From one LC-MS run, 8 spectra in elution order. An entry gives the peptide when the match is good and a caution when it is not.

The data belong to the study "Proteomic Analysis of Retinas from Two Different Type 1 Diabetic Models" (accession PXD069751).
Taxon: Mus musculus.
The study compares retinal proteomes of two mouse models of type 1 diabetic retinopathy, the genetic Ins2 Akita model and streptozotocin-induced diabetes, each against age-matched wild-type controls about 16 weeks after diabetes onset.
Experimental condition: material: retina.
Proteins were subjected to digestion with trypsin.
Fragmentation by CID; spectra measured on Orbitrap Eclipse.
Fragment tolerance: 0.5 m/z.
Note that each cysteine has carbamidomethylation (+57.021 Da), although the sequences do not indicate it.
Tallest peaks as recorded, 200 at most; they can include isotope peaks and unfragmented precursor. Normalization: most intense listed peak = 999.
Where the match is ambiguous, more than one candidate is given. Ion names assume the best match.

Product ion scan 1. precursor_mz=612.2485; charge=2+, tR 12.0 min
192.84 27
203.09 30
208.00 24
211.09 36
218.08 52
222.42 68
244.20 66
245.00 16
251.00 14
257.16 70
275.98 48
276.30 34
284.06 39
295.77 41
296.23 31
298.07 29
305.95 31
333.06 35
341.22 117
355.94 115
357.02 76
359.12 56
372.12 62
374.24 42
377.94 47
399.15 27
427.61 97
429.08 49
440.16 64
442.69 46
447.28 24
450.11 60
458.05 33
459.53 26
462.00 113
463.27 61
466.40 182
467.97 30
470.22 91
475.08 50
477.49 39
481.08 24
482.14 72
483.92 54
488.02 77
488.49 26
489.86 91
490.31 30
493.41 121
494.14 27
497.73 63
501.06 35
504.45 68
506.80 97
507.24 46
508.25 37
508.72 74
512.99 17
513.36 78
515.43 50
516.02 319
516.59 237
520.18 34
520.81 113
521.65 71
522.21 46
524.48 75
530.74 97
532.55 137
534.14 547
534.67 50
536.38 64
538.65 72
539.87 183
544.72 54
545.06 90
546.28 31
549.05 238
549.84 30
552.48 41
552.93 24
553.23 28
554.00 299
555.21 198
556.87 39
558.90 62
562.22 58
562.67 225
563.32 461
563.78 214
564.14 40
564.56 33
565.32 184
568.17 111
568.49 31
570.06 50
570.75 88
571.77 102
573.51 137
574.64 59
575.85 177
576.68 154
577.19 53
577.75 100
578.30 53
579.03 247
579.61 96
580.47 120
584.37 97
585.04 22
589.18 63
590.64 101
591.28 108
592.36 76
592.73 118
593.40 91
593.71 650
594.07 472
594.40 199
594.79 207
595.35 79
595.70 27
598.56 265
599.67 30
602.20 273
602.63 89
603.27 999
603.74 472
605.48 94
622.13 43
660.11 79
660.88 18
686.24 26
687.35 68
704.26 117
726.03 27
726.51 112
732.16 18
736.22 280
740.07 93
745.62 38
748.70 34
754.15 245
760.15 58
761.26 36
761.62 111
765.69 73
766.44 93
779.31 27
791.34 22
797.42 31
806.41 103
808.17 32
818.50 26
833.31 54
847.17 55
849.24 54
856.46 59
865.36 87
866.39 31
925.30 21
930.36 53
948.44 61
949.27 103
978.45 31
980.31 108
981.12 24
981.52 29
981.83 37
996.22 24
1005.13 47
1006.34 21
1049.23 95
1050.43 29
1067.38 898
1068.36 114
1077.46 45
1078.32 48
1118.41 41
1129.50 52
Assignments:
  520.18 y4
  736.22 y6
  865.36 y7
  980.31 y8
  1067.38 y9
  534.14 y9++
  244.20 b3
  359.12 b4
  704.26 b7
  948.44 b9
  1077.46 b10
  341.22 b4-H2O
  470.22 b5-H2O
  686.24 b7-H2O
  930.36 b9-H2O
  866.39 y7 isotope
  981.12 y8 isotope
  1068.36 y9 isotope
First choice: GVSDEDTDEEK
ID confidence: 99%
Chemical formula: C47H74N12O26
Theoretical neutral mass: 1222.4837 Da
Mass error: -1.0 ppm
Explained intensity: 15%
Bond coverage: 7 of 10
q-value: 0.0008
Organism: Mus musculus
Observed mass: 1222.482 Da
Order taken from the database: G1-V2, D6-T7, D8-E9

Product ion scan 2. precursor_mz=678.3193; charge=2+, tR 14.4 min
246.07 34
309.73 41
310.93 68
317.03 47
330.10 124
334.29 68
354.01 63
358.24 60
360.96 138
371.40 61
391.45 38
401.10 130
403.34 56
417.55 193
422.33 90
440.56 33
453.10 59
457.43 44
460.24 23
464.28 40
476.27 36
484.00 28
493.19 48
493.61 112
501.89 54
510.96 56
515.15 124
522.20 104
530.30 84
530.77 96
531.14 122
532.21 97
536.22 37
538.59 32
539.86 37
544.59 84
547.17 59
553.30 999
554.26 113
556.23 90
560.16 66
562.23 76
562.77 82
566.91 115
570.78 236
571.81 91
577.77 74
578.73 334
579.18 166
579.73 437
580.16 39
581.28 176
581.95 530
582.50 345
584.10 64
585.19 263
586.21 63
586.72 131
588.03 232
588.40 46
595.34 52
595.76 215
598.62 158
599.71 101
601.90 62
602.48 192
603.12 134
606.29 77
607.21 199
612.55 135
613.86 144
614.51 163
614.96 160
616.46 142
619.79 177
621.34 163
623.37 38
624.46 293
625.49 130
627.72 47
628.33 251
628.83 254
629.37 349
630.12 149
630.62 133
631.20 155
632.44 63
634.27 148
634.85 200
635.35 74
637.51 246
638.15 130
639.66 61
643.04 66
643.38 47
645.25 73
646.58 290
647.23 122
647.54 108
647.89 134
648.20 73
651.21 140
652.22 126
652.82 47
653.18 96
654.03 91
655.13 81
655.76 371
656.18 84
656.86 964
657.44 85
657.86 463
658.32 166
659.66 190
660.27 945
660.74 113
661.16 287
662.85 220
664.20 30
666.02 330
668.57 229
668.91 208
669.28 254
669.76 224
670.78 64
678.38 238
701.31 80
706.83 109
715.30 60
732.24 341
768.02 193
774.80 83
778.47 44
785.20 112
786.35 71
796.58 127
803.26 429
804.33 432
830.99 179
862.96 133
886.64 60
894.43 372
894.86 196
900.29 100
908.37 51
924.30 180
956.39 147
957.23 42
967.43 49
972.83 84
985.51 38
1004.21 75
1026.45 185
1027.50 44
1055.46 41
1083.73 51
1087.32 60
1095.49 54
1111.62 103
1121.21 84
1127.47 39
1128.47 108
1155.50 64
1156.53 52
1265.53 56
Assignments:
  553.30 y5
  624.46 y6
  1026.45 y10
  1155.50 y11
  578.73 y11++
  330.10 b3
  560.16 b5
  732.24 b7
  803.26 b8
  900.29 b9
  536.22 y5-NH3
  606.29 y6-H2O
  908.37 y9-NH3
  785.20 b8-H2O
  669.28 p-H2O++
  554.26 y5 isotope
  625.49 y6 isotope
  786.35 b8-H2O isotope
  1027.50 y10 isotope
  1156.53 y11 isotope
First choice: AEETETAAPPPDK
ID confidence: 98%
Chemical formula: C57H90N14O24
Theoretical neutral mass: 1354.6252 Da
Mass error: -0.9 ppm
Explained intensity: 16%
Bond coverage: 6 of 12
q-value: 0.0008
Organism: Mus musculus
Observed mass: 1354.624 Da
Order taken from the database: A1-E2, T4-E5, T6-A7, P10-K13

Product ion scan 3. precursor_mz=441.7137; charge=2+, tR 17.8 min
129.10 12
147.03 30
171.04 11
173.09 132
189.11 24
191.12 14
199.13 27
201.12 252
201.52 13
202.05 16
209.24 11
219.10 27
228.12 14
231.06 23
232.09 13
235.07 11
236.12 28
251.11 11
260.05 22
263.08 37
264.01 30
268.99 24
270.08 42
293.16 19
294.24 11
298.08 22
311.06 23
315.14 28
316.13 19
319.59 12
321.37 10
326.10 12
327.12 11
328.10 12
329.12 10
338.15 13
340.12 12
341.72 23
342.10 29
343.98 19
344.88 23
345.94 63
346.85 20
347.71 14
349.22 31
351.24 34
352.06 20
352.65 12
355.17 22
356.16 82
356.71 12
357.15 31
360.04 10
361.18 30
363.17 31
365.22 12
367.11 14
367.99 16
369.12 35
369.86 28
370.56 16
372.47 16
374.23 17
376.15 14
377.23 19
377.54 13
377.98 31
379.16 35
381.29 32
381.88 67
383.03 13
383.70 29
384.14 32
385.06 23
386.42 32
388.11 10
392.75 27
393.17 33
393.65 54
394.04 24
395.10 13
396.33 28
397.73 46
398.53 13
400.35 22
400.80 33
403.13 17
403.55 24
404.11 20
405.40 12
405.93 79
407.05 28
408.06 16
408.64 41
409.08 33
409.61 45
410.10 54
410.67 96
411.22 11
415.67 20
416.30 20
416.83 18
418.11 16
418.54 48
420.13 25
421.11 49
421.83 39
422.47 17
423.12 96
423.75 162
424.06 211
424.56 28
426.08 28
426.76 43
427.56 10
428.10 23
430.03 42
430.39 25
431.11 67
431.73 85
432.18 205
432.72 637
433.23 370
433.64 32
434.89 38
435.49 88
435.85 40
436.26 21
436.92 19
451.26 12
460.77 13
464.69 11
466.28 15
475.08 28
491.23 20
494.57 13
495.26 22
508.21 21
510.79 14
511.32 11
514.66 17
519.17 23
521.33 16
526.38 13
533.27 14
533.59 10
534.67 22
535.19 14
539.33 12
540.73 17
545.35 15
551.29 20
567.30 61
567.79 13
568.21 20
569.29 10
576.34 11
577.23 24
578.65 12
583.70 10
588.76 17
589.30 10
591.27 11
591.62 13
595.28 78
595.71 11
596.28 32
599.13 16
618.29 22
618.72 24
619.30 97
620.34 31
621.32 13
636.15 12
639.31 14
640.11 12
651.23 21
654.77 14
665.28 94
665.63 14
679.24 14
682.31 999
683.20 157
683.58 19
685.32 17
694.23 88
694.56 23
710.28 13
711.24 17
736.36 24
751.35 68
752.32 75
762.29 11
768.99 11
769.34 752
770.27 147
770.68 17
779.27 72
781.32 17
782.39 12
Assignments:
  147.03 y1
  351.24 y3
  567.30 y5
  682.31 y6
  769.34 y7
  201.12 b2
  736.36 b7
  665.28 y6-NH3
  173.09 a2
  432.72 p-H2O++
  683.20 y6 isotope
  770.27 y7 isotope
First choice: ISDSEGFK
ID confidence: 65%
Observed mass: 881.413 Da

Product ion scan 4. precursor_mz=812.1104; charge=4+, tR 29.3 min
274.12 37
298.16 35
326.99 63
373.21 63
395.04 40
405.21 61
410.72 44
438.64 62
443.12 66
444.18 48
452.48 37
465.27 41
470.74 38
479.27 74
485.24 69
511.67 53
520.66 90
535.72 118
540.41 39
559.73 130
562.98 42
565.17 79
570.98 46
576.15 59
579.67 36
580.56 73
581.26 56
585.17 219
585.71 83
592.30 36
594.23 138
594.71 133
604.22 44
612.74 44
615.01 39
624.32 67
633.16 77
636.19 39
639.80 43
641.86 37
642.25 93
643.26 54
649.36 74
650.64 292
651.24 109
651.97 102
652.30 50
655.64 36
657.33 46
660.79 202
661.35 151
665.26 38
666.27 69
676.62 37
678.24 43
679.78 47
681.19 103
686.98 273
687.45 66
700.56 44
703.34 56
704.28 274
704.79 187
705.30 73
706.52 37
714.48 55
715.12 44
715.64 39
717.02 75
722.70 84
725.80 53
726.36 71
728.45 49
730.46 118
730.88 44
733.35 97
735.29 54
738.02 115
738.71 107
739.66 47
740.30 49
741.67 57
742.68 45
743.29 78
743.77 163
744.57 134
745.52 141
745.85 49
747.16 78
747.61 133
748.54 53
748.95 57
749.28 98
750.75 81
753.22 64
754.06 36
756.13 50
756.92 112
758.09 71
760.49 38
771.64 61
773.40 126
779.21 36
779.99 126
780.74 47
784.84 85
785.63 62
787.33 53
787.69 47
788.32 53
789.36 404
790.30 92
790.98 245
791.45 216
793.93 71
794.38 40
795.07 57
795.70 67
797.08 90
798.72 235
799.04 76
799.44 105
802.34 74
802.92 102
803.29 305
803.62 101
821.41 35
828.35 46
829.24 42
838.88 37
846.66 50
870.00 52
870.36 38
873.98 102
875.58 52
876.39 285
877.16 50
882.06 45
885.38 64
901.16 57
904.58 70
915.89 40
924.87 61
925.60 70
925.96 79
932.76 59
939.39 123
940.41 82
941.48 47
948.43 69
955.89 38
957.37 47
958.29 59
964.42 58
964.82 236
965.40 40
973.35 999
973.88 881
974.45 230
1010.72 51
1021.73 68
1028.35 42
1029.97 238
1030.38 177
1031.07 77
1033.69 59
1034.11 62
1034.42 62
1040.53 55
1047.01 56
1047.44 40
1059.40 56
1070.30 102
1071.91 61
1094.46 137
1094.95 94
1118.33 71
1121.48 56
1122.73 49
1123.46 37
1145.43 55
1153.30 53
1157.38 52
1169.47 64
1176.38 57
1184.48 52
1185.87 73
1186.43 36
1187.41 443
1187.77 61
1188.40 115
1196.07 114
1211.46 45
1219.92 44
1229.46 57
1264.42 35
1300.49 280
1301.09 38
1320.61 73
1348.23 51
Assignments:
  405.21 y3
  789.36 y7
  876.39 y8
  559.73 y10++
  973.35 y18++
  1029.97 y19++
  1094.46 y20++
  485.24 b5
  957.37 b9
  1187.41 b11
  1300.49 b12
  799.44 b15++
  939.39 b9-H2O
  790.30 y7 isotope
  940.41 b9-H2O isotope
First choice: QADVADQQTTELPAENGETENQSPASEEEK
ID confidence: 90%
Chemical formula: C130H205N37O60
Theoretical neutral mass: 3244.4127 Da
Mass error: -0.1 ppm
Explained intensity: 19%
Bond coverage: 10 of 29
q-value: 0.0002
Organism: Mus musculus
Observed mass: 3244.412 Da
Order taken from the database: Q1-A5, D6-T9, P13-E15, N16-E20, N21-Q22, P24-E27, E28-K30

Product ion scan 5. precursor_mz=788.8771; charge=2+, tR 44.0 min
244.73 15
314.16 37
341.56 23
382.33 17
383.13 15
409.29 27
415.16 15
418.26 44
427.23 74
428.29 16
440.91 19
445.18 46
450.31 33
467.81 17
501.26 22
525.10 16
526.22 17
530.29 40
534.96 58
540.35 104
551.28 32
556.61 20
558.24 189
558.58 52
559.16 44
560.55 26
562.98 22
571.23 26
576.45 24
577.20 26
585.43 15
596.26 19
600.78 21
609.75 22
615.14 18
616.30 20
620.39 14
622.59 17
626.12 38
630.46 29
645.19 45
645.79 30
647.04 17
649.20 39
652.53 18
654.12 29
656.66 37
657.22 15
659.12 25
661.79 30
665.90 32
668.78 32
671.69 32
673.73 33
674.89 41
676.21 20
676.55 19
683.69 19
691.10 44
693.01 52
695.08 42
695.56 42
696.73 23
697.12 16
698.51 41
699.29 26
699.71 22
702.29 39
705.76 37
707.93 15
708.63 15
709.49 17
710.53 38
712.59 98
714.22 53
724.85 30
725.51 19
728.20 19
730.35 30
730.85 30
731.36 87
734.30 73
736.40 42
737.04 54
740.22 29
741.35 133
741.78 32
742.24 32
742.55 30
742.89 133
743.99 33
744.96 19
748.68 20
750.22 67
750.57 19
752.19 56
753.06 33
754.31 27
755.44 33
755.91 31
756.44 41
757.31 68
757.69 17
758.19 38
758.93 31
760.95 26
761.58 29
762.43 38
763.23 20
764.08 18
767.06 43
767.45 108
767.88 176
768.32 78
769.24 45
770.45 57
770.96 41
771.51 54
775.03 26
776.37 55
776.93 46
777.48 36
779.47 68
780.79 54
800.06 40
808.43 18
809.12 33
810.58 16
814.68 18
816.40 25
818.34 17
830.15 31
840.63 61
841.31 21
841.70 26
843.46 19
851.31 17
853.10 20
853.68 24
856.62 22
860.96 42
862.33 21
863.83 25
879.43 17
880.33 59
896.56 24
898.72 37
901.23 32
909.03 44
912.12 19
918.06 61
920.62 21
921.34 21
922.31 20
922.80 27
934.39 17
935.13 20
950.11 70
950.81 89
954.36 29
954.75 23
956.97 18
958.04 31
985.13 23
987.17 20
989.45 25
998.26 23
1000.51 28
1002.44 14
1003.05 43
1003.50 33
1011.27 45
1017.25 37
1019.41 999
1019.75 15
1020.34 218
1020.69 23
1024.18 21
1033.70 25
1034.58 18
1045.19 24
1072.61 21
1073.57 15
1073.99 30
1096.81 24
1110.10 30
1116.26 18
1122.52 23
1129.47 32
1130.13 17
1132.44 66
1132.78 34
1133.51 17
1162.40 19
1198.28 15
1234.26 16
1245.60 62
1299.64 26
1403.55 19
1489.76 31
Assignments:
  418.26 y3
  734.30 y6
  1019.41 y9
  445.18 b4
  558.24 b5
  712.59 b7
  314.16 b3-H2O
  427.23 b4-H2O
  540.35 b5-H2O
  530.29 a5
  428.29 b4-H2O isotope
First choice: MTVIIPGMNSDNER
ID confidence: 90%
Chemical formula: C64H109N19O23S2
Theoretical neutral mass: 1575.7385 Da
Mass error: +0.7 ppm
Explained intensity: 21%
Bond coverage: 5 of 13
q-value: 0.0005
Organism: Mus musculus
Observed mass: 1575.740 Da
Order taken from the database: M1-I4, P6-G7, N9-D11, N12-R14

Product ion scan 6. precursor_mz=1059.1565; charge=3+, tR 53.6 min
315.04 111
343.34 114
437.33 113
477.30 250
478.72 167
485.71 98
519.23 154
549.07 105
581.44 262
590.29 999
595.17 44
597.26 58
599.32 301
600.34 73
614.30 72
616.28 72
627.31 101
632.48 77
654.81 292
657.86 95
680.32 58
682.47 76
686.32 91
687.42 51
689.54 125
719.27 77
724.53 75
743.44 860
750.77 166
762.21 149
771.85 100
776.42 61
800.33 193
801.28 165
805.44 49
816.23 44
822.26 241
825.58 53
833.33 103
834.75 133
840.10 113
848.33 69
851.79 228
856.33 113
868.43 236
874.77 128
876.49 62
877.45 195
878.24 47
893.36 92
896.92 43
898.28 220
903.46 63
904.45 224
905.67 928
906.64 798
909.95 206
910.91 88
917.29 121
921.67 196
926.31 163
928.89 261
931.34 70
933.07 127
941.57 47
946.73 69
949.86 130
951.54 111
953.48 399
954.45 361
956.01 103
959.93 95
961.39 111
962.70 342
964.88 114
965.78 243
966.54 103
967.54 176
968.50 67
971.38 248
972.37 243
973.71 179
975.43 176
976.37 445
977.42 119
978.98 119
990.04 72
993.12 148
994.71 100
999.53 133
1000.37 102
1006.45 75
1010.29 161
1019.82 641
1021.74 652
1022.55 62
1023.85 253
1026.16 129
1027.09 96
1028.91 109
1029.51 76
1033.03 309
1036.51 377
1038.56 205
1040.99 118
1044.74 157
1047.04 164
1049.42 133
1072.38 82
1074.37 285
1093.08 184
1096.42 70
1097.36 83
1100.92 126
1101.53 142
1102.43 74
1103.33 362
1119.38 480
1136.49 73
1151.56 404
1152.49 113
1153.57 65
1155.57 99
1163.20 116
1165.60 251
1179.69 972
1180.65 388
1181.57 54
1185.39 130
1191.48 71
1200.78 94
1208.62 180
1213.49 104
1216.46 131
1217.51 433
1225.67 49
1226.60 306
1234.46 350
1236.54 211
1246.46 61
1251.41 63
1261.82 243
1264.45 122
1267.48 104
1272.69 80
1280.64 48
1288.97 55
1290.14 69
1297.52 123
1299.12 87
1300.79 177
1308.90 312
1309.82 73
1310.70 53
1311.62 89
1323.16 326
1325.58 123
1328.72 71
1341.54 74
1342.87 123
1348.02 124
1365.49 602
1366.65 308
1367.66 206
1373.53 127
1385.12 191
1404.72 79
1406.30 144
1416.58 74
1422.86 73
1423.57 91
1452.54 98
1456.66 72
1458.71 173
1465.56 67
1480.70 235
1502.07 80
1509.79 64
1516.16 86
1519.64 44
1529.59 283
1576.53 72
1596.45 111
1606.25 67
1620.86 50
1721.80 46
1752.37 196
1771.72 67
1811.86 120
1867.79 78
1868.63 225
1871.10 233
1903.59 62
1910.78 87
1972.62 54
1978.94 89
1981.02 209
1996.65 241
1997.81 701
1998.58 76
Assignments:
  599.32 y5
  686.32 y6
  743.44 y7
  856.33 y8
  953.48 y9
  1179.69 y11
  590.29 y11++
  800.33 y15++
  877.45 y17++
  905.67 y18++
  971.38 y19++
  1028.91 y20++
  1072.38 y21++
  1100.92 y22++
  1136.49 y23++
  1416.58 y28++
  904.45 b8
  975.43 b9
  1119.38 b11
  1234.46 b12
  1365.49 b13
  1519.64 b15
  1576.53 b16
  1867.79 b19
  1996.65 b20
  1288.97 b26++
  1216.46 b12-H2O
  990.04 b20-H2O++
  1151.56 b23-H2O++
  1217.51 b24++ or b12-NH3
  1308.90 y26++ or y12
  600.34 y5 isotope
  687.42 y6 isotope
  1180.65 y11 isotope
  1366.65 b13 isotope
First choice: FVPSQDTEAGSDMGPGGSFEPEPLGSPLDVR
ID confidence: 90%
Chemical formula: C137H207N35O50S
Theoretical neutral mass: 3174.4452 Da
Mass error: +0.8 ppm
Explained intensity: 30%
Bond coverage: 17 of 30
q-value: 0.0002
Organism: Mus musculus
Observed mass: 3174.448 Da
Order taken from the database: F1-P3, S4-E8, G17-F19, P21-E22, P27-R31

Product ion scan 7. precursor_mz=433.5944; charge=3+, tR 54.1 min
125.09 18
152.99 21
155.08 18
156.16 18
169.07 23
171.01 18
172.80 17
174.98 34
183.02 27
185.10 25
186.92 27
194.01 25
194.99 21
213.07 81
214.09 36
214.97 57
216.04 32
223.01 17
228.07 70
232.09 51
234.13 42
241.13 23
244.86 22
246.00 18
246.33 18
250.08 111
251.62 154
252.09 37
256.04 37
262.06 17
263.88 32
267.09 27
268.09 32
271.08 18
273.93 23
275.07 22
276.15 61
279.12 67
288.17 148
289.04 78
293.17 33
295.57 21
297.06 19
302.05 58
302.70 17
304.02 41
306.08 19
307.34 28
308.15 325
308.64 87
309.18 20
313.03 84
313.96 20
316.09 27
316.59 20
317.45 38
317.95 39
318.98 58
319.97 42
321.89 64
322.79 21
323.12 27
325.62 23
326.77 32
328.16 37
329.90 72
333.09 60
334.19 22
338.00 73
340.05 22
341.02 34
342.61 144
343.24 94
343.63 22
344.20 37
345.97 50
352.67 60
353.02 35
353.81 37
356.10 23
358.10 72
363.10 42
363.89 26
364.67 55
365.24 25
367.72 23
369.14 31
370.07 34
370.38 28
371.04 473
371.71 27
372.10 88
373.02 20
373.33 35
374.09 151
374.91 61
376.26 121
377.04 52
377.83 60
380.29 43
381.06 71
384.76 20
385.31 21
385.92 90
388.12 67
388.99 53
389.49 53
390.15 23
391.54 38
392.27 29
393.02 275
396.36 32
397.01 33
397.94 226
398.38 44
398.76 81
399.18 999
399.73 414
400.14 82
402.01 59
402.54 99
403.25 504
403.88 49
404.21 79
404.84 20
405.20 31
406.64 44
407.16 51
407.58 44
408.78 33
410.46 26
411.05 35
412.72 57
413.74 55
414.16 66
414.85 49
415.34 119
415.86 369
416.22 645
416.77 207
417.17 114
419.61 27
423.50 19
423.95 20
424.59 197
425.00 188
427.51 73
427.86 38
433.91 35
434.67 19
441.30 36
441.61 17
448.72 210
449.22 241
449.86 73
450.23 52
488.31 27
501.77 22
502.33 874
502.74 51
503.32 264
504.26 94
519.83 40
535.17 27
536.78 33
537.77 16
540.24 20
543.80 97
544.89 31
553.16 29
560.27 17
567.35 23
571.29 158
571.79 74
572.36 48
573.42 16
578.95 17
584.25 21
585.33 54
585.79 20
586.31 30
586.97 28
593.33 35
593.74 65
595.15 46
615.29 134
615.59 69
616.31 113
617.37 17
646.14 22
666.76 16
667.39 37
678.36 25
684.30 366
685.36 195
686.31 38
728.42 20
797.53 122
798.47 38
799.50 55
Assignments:
  288.17 y2
  403.25 y3
  502.33 y4
  251.62 y4++
  615.29 y5
  308.15 y5++
  799.50 y7
  543.80 y10++
  213.07 b2
  328.16 b3
  571.29 b6
  684.30 b7
  342.61 b7++
  797.53 b8
  399.18 b8++
  449.22 b9++
  685.36 b7 isotope
  798.47 b8 isotope
First choice: LVDTAALIVDLR
ID confidence: 99%
Chemical formula: C58H103N15O18
Theoretical neutral mass: 1297.7606 Da
Mass error: +0.6 ppm
Explained intensity: 31%
Bond coverage: 8 of 11
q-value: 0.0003
Organism: Mus musculus
Observed mass: 1297.761 Da
Order taken from the database: L1-V2, T4-A5, L11-R12

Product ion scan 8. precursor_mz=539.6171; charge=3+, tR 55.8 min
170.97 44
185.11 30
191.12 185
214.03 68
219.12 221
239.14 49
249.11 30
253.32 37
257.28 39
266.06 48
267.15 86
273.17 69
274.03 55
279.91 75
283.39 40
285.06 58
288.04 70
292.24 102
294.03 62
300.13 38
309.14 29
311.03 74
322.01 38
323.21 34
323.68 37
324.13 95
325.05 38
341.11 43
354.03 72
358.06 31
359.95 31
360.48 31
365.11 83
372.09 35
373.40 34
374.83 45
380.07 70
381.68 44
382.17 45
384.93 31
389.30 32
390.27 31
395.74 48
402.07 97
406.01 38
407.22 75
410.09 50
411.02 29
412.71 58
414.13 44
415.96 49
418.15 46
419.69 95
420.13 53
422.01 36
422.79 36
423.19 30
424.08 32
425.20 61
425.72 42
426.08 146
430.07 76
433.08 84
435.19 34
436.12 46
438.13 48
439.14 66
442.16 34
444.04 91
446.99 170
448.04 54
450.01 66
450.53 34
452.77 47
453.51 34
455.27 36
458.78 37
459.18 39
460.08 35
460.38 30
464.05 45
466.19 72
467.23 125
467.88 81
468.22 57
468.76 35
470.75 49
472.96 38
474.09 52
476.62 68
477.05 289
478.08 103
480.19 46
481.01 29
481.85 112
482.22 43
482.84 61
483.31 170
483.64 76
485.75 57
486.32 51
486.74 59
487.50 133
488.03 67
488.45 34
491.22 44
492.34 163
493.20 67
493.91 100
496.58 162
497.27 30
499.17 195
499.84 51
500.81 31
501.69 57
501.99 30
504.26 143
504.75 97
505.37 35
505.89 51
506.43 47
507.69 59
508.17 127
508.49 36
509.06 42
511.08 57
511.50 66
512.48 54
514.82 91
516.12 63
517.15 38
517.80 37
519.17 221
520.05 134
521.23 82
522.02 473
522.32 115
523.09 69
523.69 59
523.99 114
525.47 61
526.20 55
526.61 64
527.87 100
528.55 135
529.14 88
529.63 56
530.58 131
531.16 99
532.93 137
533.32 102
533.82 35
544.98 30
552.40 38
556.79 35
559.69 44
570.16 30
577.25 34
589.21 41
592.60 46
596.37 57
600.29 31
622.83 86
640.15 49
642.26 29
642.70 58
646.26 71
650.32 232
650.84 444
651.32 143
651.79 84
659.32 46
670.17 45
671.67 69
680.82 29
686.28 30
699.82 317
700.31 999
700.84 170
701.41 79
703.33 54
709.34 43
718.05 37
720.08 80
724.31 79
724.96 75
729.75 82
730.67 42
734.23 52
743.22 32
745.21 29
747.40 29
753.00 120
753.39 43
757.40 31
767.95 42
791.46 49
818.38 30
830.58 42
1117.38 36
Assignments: -
First choice: no peptide assigned
Observed mass: 1615.829 Da